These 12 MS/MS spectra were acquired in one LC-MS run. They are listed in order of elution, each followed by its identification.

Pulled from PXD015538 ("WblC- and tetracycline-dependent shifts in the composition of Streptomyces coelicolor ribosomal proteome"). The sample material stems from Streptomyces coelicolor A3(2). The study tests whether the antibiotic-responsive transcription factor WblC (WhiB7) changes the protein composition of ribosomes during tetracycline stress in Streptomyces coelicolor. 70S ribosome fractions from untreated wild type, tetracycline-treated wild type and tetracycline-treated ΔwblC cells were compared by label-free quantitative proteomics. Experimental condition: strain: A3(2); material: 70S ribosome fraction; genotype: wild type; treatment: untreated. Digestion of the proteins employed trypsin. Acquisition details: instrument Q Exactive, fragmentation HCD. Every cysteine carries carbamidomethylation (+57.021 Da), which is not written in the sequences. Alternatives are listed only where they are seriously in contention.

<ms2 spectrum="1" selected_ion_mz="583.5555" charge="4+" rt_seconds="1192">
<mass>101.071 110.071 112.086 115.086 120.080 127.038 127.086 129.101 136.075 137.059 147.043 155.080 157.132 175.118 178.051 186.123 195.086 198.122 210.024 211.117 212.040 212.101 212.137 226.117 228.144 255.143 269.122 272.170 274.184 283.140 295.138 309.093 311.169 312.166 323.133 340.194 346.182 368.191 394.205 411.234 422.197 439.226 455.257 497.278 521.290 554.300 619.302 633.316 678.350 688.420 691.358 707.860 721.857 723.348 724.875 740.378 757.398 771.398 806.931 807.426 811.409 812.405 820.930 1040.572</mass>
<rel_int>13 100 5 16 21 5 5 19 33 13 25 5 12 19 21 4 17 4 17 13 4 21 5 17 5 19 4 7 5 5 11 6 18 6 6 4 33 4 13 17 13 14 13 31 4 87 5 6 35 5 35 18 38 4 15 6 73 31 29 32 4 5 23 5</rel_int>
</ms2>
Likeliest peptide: ARQGSTRAPQFAGGGVVHGPQPR
Conf.: 90%
Theoretical neutral mass: 2330.2104 Da
Backbone bonds with an ion: 9 of 22
Observed mass: 2330.193 Da
Fragment matches:
y1	175.12
y2	272.17
y4	497.28
y5	554.30
y6	691.36
y6²⁺	346.18
b2	228.14
b7	757.40
b15²⁺	721.86
b16²⁺	771.40
b17²⁺	820.93
y2-NH3	255.14
b2-NH3	211.12
b7-NH3	740.38
b8-NH3	811.41
b17-NH3²⁺	812.41
int GP-CO	127.09
int GP	155.08
int HG	195.09
int PQ-CO	198.12
int PQ	226.12
int GPQ	283.14
imm. Q	101.07
imm. H	110.07
imm. R-NH3	112.09
imm. F	120.08

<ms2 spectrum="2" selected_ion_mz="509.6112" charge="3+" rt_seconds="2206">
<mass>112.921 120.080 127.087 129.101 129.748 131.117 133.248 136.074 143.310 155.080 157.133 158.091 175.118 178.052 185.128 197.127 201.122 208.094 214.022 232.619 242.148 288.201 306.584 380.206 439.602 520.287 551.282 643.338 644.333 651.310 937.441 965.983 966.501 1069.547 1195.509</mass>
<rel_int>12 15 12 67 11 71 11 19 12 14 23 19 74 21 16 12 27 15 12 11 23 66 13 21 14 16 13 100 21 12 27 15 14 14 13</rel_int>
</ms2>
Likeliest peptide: LQAILNDGREELR
Conf.: 90%
Theoretical neutral mass: 1525.8213 Da
Backbone bonds with an ion: 5 of 12
Observed mass: 1525.812 Da
Fragment matches:
y1	175.12
y2	288.20
y6²⁺	380.21
y9²⁺	551.28
y11²⁺	643.34
b2	242.15
y1-NH3	158.09

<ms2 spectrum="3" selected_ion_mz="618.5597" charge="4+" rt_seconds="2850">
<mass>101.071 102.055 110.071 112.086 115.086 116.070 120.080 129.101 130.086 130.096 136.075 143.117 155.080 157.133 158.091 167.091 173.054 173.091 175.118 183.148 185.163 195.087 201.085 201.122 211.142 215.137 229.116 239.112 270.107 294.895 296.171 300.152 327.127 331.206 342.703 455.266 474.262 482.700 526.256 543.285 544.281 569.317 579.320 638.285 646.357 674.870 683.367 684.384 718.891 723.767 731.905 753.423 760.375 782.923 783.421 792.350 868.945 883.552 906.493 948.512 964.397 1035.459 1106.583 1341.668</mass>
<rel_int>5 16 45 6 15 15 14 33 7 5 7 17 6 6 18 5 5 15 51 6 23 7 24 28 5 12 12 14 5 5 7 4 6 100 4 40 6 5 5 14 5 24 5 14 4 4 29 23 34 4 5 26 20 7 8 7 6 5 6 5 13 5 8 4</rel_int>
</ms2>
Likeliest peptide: VETHGGGPGDGAAEVLDRPLPDGVR
Conf.: 99%
Theoretical neutral mass: 2470.2201 Da
Backbone bonds with an ion: 14 of 24
Observed mass: 2470.210 Da
Fragment matches:
y1	175.12
y3	331.21
y5	543.29
y7	753.42
y8²⁺	455.27
y10²⁺	569.32
y12²⁺	683.37
y13²⁺	718.89
y15²⁺	782.92
y17²⁺	868.95
b2	229.12
b7	638.29
b9	792.35
b11	964.40
b11²⁺	482.70
b12	1035.46
y1-NH3	158.09
y5-NH3	526.26
y12-NH3²⁺	674.87
a2	201.12
int GP	155.08
int HG-CO	167.09
int GD	173.05
int AE-CO	173.09
int PL-CO	183.15
int HG	195.09
int AE	201.09
int PL	211.14
int TH	239.11
int PGD	270.11
int AEV	300.15
int GPGD	327.13
imm. E	102.06
imm. H	110.07
imm. R-NH3	112.09
y15²⁺ isotope	783.42

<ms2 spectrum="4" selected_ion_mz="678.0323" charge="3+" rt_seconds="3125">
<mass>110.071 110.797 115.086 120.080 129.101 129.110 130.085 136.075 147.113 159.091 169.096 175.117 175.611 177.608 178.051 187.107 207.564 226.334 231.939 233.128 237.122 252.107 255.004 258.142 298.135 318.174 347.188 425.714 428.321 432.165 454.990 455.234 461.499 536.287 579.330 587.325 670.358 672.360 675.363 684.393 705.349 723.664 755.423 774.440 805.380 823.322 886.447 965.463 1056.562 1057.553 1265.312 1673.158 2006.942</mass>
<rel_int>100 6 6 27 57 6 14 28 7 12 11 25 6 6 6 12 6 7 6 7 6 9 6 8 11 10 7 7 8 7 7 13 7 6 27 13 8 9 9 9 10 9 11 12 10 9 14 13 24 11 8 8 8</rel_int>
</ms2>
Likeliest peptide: RSMIVPAMLGHTIAVHNGK
Conf.: 90%
Theoretical neutral mass: 2031.0870 Da
Backbone bonds with an ion: 8 of 18
Observed mass: 2031.075 Da
Fragment matches:
y1	147.11
y3	318.17
y4	455.23
b5	587.33
b6	684.39
b7	755.42
b8	886.45
b10	1056.56
y1-H2O	129.10
y1-NH3	130.09
y2-NH3	187.11
a3	347.19
prec-NH3³⁺	672.36
imm. H	110.07

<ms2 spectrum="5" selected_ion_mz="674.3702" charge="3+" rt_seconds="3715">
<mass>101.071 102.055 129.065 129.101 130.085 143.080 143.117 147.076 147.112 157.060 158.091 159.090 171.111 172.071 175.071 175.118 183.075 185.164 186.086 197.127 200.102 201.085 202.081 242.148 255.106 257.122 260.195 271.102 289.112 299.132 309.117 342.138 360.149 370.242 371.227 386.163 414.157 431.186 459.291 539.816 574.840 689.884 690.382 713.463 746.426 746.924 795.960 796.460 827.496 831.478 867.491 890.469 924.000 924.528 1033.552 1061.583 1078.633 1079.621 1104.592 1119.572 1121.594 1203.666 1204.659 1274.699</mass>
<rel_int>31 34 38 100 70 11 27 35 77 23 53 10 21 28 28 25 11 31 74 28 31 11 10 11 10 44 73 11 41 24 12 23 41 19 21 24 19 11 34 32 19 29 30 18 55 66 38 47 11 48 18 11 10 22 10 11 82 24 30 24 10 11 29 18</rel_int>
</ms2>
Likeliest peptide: SSNAAVLTEYRGLTVAQLK
Conf.: 99%
Theoretical neutral mass: 2020.0953 Da
Backbone bonds with an ion: 10 of 18
Observed mass: 2020.089 Da
Fragment matches:
y1	147.11
y2	260.20
y4	459.29
y10²⁺	574.84
y12²⁺	689.88
y13²⁺	746.43
y14²⁺	795.96
y15²⁺	831.48
b2	175.07
b3	289.11
b4	360.15
b5	431.19
y1-H2O	129.10
y1-NH3	130.09
y3-H2O	370.24
y3-NH3	371.23
b2-H2O	157.06
b3-H2O	271.10
b4-H2O	342.14
b5-NH3	414.16
a2	147.08
int AAV	242.15
int NAA	257.12
imm. Q	101.07
imm. E	102.06
y12²⁺ isotope	690.38
y13²⁺ isotope	746.92
y14²⁺ isotope	796.46

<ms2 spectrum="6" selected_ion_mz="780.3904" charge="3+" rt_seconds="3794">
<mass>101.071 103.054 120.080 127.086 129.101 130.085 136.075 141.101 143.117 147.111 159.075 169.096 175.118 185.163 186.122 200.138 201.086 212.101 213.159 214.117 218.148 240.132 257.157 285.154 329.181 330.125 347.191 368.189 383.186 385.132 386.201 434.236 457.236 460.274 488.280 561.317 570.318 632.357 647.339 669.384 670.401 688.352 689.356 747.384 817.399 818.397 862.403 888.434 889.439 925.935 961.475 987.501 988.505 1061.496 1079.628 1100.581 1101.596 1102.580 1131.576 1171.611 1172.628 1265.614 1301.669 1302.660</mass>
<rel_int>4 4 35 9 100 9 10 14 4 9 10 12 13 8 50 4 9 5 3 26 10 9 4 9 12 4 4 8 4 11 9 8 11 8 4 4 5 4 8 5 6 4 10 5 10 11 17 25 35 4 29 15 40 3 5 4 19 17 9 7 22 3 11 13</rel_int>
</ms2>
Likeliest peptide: NVAAKYPDTTFGIVDDATIEAK
Conf.: 99%
Theoretical neutral mass: 2338.1693 Da
Backbone bonds with an ion: 14 of 21
Observed mass: 2338.149 Da
Fragment matches:
y1	147.11
y2	218.15
y3	347.19
y4	460.27
y5	561.32
y6	632.36
y7	747.38
y8	862.40
y9	961.48
y11	1131.58
b2	214.12
b3	285.15
b6	647.34
b12	1265.61
b20²⁺	1061.50
y1-H2O	129.10
y1-NH3	130.09
y2-H2O	200.14
y3-H2O	329.18
a2	186.12
a3	257.16
int VDD	330.13
int AAKY	434.24
imm. F	120.08
imm. Y	136.08
Probably mixed in: GAKEALVAEAEELAR, 2+, precursor 778.91. Ions: y1 175.12, b4 386.20, b5 457.24, y4 488.28, b6 570.32, b7 669.38, y6 688.35, y7 817.40, y8 888.43, y9 987.50, y10 1100.58

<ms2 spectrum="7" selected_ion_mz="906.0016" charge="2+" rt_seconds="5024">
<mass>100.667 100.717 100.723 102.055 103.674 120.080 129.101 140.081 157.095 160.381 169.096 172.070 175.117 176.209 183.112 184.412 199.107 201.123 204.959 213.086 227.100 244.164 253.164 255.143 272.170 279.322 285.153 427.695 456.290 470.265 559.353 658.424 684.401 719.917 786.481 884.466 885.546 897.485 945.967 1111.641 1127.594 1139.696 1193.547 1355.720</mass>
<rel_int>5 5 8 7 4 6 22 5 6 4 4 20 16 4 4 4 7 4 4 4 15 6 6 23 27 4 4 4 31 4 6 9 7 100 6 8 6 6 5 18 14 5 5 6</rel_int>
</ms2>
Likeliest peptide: GVTDIRTLAAEVEAIPR
Conf.: 90%
Theoretical neutral mass: 1809.9949 Da
Backbone bonds with an ion: 7 of 16
Observed mass: 1809.989 Da
Fragment matches:
y1	175.12
y2	272.17
y4	456.29
y6	684.40
y8	884.47
y13²⁺	719.92
b2	157.10
b11	1127.59
b13	1355.72
y2-NH3	255.14
a2	129.10
prec-NH3²⁺	897.49
int VT-H2O	183.11
int VT	201.12
imm. E	102.06

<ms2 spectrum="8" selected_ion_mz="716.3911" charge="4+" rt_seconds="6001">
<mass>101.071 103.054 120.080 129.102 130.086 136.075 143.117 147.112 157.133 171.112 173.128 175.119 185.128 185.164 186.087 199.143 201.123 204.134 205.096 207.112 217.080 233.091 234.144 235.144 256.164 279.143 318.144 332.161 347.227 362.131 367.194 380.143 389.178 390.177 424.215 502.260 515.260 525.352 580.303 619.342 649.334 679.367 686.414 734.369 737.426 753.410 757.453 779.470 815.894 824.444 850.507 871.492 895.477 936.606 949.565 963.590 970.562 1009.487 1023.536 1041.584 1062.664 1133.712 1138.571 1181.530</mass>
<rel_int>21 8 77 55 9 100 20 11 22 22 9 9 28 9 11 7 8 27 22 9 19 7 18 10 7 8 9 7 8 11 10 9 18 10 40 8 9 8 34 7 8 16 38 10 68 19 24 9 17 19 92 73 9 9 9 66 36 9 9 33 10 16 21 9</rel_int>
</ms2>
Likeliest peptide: IAALRPDLIVAVYSEIDQAAYDKLSK
Conf.: 99%
Theoretical neutral mass: 2861.5539 Da
Backbone bonds with an ion: 18 of 25
Observed mass: 2861.535 Da
Fragment matches:
y1	147.11
y2	234.14
y3	347.23
y6	753.41
y7	824.44
y8	895.48
y9	1023.54
y10	1138.57
y13²⁺	734.37
y14²⁺	815.89
b2	185.13
b3	256.16
b5	525.35
b7	737.43
b8	850.51
b9	963.59
b10	1062.66
b11	1133.71
y1-H2O	129.10
y1-NH3	130.09
a2	157.13
int VA-CO	143.12
int VA	171.11
int LS-CO	173.13
int LS	201.12
int SE	217.08
int YSE-H2O	362.13
int YSE	380.14
imm. Q	101.07
imm. Y	136.08
Probably mixed in: FSFTALVVVGDGDGTVGVGYGK, 3+, precursor 715.70. Ions: y2 204.13, y3 367.19, y4 424.22, y6 580.30, y11 1009.49, y13 1181.53

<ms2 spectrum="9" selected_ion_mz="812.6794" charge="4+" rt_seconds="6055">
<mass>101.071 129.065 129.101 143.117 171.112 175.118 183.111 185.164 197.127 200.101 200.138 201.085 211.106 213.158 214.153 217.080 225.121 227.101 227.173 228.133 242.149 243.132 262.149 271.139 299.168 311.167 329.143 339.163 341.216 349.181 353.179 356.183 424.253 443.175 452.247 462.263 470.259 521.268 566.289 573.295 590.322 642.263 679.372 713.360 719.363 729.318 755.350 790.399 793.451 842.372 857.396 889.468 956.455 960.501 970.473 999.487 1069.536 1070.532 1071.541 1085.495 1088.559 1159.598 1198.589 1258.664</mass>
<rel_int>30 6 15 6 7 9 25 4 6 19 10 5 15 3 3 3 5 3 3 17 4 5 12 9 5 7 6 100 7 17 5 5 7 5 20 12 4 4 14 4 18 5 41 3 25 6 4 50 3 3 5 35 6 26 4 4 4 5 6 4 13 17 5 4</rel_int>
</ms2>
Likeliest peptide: (-17.03)-QVQLNILEVKSPETDAQLVAQAVAEQLSSR
Conf.: 99%
Theoretical neutral mass: 3246.7096 Da
Backbone bonds with an ion: 17 of 29
Observed mass: 3246.688 Da
Fragment matches:
y1	175.12
y2	262.15
y3	349.18
y4	462.26
y5	590.32
y6	719.36
y7	790.40
y8	889.47
y9	960.50
y10	1088.56
y11	1159.60
y12	1258.66
b2	211.11
b3	339.16
b4	452.25
b5	566.29
b6	679.37
y5-NH3	573.30
y10-NH3	1071.54
a2	183.11
a3	311.17
a4	424.25
int VA-CO	143.12
int VA	171.11
int LV-CO	185.16
int AQ	200.10
int VQ-CO	200.14
int AE	201.09
int LV	213.16
int QL-CO	214.15
int TD	217.08
int LE-H2O	225.12
int PE	227.10
int IL	227.17
int VQ	228.13
int QL	242.15
int LE	243.13
int AQA	271.14
int VAQ	299.17
int AEQ	329.14
int VQL	341.22
int PETD	443.18
int NILE	470.26
imm. Q	101.07

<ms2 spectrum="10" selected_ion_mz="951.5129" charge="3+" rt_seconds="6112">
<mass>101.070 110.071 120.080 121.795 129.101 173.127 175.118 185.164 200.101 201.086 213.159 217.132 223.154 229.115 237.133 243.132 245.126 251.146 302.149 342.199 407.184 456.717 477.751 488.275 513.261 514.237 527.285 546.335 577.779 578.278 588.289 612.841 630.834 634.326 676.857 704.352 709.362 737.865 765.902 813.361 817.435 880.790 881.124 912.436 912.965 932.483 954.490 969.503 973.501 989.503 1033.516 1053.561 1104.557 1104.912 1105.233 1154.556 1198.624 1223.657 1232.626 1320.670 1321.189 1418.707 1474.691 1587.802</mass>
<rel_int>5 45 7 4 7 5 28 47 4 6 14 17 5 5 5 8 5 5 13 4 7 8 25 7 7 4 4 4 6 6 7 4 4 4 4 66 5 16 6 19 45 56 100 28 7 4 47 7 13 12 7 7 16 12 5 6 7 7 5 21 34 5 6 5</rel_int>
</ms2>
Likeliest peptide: LVPFGAFVRVDEGIEGLVHISELAER
Conf.: 90%
Theoretical neutral mass: 2851.5232 Da
Backbone bonds with an ion: 10 of 25
Observed mass: 2851.517 Da
Fragment matches:
y1	175.12
y4	488.28
y6	704.35
y7	817.44
y8	954.49
y8²⁺	477.75
y9	1053.56
y9²⁺	527.29
y11	1223.66
y12²⁺	676.86
y22²⁺	1198.62
y24²⁺	1320.67
y24³⁺	880.79
b2	213.16
a2	185.16
int AE	201.09
int PF-CO	217.13
int VH	237.13
int IE	243.13
int PF	245.13
int PFG	302.15
imm. H	110.07
imm. F	120.08
y24³⁺ isotope	881.12

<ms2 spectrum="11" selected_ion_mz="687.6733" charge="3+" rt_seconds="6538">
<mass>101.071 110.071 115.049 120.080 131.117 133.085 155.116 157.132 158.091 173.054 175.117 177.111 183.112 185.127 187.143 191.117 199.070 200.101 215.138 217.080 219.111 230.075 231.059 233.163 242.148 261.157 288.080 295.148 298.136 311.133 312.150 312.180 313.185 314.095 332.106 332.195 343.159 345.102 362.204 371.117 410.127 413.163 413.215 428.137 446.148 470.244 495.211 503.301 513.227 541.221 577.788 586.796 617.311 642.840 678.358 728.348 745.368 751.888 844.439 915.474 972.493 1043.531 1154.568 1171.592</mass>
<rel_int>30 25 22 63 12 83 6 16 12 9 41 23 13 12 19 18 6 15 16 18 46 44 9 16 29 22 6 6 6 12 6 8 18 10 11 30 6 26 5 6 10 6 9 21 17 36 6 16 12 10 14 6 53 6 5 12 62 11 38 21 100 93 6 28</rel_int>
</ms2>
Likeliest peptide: GGDDTLFALQAGAVQFGTHR
Conf.: 99%
Theoretical neutral mass: 2060.0076 Da
Backbone bonds with an ion: 17 of 19
Observed mass: 2059.998 Da
Fragment matches:
y1	175.12
y2	312.18
y4	470.24
y5	617.31
y6	745.37
y7	844.44
y8	915.47
y9	972.49
y10	1043.53
y11	1171.59
y12²⁺	642.84
y13²⁺	678.36
y14²⁺	751.89
b2	115.05
b3	230.08
b4	345.10
b5	446.15
y1-NH3	158.09
y2-NH3	295.15
y6-NH3	728.35
y11-NH3	1154.57
y11-NH3²⁺	577.79
b5-H2O	428.14
b6-H2O	541.22
int AL-CO	157.13
int GD	173.05
int AL	185.13
int TL-CO	187.14
int FA-CO	191.12
int DT-H2O	199.07
int QA	200.10
int TL	215.14
int DT	217.08
int FA	219.11
int DD	231.06
int LF-CO	233.16
int LQ	242.15
int LF	261.16
int GDD	288.08
int ALQ	313.19
int DDT-H2O	314.10
int DDT	332.11
int LFA	332.20
int TLF	362.20
imm. Q	101.07
imm. H	110.07
imm. F	120.08

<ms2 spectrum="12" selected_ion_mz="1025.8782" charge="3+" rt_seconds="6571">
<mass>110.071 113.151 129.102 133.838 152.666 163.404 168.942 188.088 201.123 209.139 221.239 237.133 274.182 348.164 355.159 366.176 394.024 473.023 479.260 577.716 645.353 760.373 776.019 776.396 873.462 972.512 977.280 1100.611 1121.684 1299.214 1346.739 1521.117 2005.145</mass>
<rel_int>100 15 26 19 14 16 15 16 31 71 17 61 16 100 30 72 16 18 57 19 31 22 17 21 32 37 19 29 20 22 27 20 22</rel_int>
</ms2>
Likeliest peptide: HVEIPEQVVQVNDEIFVKVIDIDLER
Conf.: 90%
Theoretical neutral mass: 3074.6288 Da
Backbone bonds with an ion: 8 of 25
Observed mass: 3074.613 Da
Fragment matches:
y5	645.35
y6	760.37
y7	873.46
y8	972.51
y9	1100.61
b2	237.13
b3	366.18
b4	479.26
y23-H2O²⁺	1346.74
b3-H2O	348.16
a2	209.14
int PEQ	355.16
imm. H	110.07